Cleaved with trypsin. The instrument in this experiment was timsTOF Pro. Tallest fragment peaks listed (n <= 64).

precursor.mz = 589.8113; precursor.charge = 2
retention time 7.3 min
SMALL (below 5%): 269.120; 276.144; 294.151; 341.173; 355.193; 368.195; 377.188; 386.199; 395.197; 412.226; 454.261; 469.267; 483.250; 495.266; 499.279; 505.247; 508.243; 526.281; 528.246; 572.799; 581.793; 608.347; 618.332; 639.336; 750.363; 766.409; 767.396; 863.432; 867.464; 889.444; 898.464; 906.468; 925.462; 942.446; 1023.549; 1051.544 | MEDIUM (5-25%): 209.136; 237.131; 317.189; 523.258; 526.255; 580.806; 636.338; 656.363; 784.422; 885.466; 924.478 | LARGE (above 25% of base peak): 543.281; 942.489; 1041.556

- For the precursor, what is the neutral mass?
  Take the m/z, subtract 1.00728, multiply what remains by 2, and you get 1177.608 Da.

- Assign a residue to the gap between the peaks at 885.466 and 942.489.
  The gap amounts to 57.023; the matching residue is glycine (G) at residue mass 57.021.

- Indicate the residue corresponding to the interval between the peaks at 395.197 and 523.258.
  Measured gap 128.061 versus residue mass 128.059: a match to glutamine (Q).

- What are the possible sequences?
  #1 HVGTQLPEAAR (0.99)

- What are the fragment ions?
  942.489 y9, 1041.556 y10, 543.281 y5, 656.363 y6, 526.255 y5-NH3, 636.338 b6, 784.422 y7, 885.466 y8, 317.189 y3, 580.806 p-H2O++, 924.478 y9-H2O, 523.258 b5, 237.131 b2, 209.136 a2, 608.347 a6, 377.188 b4-H2O, 767.396 y7-NH3, 639.336 y6-NH3, 395.197 b4, 505.247 b5-H2O, 294.151 b3, 925.462 y9-NH3, 1023.549 y10-H2O, 386.199 int. VGTQ, 276.144 b3-H2O, 867.464 y8-H2O, 766.409 y7-H2O, 618.332 b6-H2O